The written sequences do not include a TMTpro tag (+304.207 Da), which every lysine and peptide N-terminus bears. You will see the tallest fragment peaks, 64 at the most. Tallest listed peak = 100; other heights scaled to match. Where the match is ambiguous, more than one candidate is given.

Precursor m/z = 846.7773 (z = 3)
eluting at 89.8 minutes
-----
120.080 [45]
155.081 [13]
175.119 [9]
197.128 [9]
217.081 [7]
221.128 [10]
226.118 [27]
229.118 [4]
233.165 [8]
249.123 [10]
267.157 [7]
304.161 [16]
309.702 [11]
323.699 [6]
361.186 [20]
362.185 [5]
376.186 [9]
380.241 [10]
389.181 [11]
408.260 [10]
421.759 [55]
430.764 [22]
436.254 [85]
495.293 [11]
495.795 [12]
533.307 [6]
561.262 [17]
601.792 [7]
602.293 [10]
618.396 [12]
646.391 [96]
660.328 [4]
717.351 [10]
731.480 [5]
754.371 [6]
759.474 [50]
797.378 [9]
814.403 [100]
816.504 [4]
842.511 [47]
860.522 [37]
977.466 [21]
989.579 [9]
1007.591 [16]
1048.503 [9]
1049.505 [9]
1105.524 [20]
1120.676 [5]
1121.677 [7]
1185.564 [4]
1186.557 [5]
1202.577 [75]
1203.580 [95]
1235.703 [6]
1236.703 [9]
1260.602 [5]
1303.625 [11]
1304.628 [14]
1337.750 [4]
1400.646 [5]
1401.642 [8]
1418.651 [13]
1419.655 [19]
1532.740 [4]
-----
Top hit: MPIITFIDTPGAYPGVGAEER (99%)
Elemental formula: C109[13C]7H181N25[15N]2O34S | Precursor error: -2.4 ppm | Share of listed intensity explained: 83% | Bond coverage: 18 of 20 | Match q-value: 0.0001 | Observed mass: 2537.310 Da
Ion assignments:
  120.08 F immonium
  155.08 internal-PG
  175.12 y1
  217.08 internal-DT
  221.13 internal-TF-CO
  226.12 internal-PGA
  229.12 internal-ID
  249.12 internal-TF
  304.16 y2
  376.19 internal-FID
  389.18 internal-PGAY
  408.26 a1
  436.25 b1
  533.31 b2
  561.26 y5
  601.79 y12(2+)
  602.29 y12(2+) 13C
  618.40 a3
  646.39 b3
  660.33 y6
  717.35 y7
  731.48 a4
  759.47 b4
  797.38 y8-NH3
  814.40 y8
  842.51 b5-H2O
  860.52 b5
  977.47 y9
  989.58 b6-H2O
  1007.59 b6
  1048.50 y10
  1049.51 y10 13C
  1105.52 y11
  1120.68 b7
  1121.68 b7 13C
  1202.58 y12
  1203.58 y12 13C
  1235.70 b8
  1236.70 b8 13C
  1303.63 y13
  1304.63 y13 13C
  1400.65 y14-H2O
  1401.64 y14-H2O 13C
  1418.65 y14
  1419.66 y14 13C

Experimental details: Proteolysis was carried out with trypsin. Analysis was carried out on Orbitrap Fusion Lumos.